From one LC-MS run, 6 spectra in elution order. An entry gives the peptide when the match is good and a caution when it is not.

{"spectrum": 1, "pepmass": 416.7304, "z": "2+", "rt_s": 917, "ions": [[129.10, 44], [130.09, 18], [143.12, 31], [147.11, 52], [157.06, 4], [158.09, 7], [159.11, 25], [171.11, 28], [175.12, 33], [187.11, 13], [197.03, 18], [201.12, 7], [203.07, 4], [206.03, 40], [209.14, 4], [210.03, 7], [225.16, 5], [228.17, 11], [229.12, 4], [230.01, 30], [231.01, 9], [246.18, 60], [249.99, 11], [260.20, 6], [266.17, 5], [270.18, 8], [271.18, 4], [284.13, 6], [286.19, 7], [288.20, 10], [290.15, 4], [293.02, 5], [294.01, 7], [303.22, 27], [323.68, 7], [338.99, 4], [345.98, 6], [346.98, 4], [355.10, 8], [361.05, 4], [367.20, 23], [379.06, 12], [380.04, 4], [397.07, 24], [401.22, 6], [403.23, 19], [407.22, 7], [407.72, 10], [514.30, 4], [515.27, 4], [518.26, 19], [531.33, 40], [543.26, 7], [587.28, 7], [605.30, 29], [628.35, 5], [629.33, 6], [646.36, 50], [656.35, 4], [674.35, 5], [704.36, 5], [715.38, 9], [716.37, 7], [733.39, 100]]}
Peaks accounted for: no ion series assigned
Candidate: no confident match

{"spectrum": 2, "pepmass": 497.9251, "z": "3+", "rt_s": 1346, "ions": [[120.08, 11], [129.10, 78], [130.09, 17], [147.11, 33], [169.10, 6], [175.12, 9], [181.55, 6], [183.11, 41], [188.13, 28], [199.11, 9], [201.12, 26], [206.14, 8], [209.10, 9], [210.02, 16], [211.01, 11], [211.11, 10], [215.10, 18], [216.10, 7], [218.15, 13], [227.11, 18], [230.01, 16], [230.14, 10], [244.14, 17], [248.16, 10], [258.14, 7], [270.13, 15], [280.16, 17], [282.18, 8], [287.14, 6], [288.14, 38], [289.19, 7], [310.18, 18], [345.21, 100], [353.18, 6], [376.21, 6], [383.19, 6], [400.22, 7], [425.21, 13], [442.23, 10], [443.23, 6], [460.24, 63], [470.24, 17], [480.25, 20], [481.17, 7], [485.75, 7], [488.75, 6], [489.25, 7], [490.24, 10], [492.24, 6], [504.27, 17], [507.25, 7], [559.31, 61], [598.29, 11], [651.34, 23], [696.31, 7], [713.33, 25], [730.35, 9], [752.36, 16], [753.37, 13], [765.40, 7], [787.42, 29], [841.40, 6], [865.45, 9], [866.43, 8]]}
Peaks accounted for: [(147.11, "y1"), (218.15, "y2"), (289.19, "y3"), (504.27, "y5"), (651.34, "y6"), (244.14, "b2"), (470.24, "b4"), (598.29, "b5"), (713.33, "b6"), (841.40, "b7"), (129.10, "y1-18"), (130.09, "y1-17"), (201.12, "y2-17"), (400.22, "y4-17"), (227.11, "b2-17"), (485.75, "b8-18^2+"), (492.24, "precursor-17^3+"), (120.08, "imm(F)")]
Candidate: SRPEQDKFSQAAK, 99%

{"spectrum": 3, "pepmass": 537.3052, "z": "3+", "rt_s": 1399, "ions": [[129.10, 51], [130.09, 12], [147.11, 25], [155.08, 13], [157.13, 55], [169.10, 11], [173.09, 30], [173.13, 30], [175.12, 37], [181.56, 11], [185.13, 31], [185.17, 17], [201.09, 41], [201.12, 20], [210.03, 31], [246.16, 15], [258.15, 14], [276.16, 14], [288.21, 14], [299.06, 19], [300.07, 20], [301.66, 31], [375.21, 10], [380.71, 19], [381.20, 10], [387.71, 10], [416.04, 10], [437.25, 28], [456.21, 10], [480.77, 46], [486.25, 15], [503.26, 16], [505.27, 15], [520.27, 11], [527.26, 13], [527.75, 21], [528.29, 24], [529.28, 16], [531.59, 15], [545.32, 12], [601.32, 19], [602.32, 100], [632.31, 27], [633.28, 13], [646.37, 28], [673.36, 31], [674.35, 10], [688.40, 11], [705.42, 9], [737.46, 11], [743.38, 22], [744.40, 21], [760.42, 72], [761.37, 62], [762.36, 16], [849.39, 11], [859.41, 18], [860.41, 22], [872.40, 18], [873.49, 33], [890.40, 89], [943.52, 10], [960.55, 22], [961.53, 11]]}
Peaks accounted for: [(147.11, "y1"), (276.16, "y2"), (505.27, "y5"), (602.32, "y6"), (301.66, "y6^2+"), (673.36, "y7"), (744.40, "y8"), (705.42, "y15^2+"), (201.09, "b2"), (129.10, "y1-18"), (130.09, "y1-17"), (258.15, "y2-18"), (173.09, "a2")]
Candidate: AEVKKPAAAAAPGTAEK, 90%

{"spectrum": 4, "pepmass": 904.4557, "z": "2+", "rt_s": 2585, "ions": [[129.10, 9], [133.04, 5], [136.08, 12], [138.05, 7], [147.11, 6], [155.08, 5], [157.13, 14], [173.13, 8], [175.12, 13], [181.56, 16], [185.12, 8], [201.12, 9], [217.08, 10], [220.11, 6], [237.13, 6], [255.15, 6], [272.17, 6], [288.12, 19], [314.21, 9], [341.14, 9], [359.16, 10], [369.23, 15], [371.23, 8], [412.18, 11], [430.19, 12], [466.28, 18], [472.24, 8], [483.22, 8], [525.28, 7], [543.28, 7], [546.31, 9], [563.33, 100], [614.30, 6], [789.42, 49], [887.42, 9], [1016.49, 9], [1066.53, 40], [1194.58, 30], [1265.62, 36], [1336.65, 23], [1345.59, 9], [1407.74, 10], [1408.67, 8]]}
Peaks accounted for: [(175.12, "y1"), (272.17, "y2"), (369.23, "y3"), (466.28, "y4"), (563.33, "y5"), (789.42, "y7"), (1066.53, "y9"), (1194.58, "y10"), (1265.62, "y11"), (1336.65, "y12"), (185.12, "b2"), (472.24, "b5"), (543.28, "b6"), (546.31, "y5-17"), (887.42, "b9-18"), (157.13, "a2"), (173.13, "internal-IS-28"), (201.12, "internal-IS"), (217.08, "internal-SE"), (288.12, "internal-SEA"), (341.14, "internal-NPE"), (136.08, "imm(Y)")]
Candidate: AISEAAAQYNPEPPPPR, 99%

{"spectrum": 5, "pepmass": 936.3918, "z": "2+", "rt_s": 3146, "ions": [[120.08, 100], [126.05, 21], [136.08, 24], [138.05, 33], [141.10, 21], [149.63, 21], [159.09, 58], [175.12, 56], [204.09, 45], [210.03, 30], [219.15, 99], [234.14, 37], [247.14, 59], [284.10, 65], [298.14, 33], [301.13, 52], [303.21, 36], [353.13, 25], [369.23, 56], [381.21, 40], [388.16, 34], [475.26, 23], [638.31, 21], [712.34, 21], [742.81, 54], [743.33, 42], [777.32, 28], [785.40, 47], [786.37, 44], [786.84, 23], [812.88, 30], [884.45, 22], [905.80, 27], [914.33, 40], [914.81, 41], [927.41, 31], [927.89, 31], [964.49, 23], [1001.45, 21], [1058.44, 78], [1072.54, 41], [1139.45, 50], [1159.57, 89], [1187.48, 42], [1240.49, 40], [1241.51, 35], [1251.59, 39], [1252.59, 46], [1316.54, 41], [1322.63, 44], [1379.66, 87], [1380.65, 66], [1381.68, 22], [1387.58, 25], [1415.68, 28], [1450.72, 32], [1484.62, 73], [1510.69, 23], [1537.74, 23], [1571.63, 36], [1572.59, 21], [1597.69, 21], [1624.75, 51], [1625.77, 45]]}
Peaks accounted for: [(234.14, "y2"), (381.21, "y3"), (712.34, "y6"), (1058.44, "y10"), (1187.48, "y11"), (1316.54, "y12"), (1387.58, "y13"), (1484.62, "y14"), (742.81, "y14^2+"), (1571.63, "y15"), (301.13, "b2"), (388.16, "b3"), (777.32, "y15-18^2+"), (284.10, "b2-17"), (927.89, "precursor-17^2+"), (120.08, "imm(F)"), (159.09, "imm(W)")]
Candidate: WNSPAEEGSSDCEVFSK, 99%

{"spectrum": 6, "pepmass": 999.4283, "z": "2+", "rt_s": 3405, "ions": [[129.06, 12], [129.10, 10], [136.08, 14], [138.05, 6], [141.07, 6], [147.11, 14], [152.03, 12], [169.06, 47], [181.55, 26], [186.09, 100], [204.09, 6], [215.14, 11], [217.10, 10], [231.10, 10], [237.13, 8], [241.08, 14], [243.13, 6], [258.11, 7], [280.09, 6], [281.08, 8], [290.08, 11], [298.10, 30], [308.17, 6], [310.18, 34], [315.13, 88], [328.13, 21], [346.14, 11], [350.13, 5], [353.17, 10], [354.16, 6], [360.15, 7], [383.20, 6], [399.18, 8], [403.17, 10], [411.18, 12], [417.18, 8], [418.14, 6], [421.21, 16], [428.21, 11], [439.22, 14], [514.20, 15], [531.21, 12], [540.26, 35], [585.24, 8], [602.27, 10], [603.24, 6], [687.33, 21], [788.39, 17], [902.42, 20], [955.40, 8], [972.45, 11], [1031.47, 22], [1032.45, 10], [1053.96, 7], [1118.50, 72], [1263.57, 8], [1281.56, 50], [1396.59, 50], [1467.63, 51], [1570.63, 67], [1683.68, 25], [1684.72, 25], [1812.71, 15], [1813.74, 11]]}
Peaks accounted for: [(147.11, "y1"), (310.18, "y2"), (439.22, "y3"), (540.26, "y4"), (687.33, "y5"), (788.39, "y6"), (902.42, "y7"), (1031.47, "y8"), (1118.50, "y9"), (1281.56, "y10"), (1396.59, "y11"), (1467.63, "y12"), (1570.63, "y13"), (186.09, "b2"), (315.13, "b3"), (428.21, "b4"), (531.21, "b5"), (602.27, "b6"), (129.10, "y1-18"), (421.21, "y3-18"), (1263.57, "y10-18"), (169.06, "b2-17"), (298.10, "b3-17"), (411.18, "b4-17"), (514.20, "b5-17"), (585.24, "b6-17"), (215.14, "internal-EL-28"), (217.10, "internal-LC"), (243.13, "internal-EL"), (290.08, "internal-CAD"), (328.13, "internal-ELC-18"), (346.14, "internal-ELC"), (403.17, "internal-LCAD"), (417.18, "internal-ELCA"), (136.08, "imm(Y)")]
Candidate: GQELCADYSENTFTEYK, 99%

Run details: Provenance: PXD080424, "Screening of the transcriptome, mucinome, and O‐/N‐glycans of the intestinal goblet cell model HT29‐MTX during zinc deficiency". The origin of the sample is Homo sapiens. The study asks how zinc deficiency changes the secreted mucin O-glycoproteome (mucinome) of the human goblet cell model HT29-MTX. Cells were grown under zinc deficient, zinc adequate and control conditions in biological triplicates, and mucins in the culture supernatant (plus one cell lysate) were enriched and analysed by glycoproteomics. The protease here was trypsin. Instrument: Orbitrap Eclipse, HCD.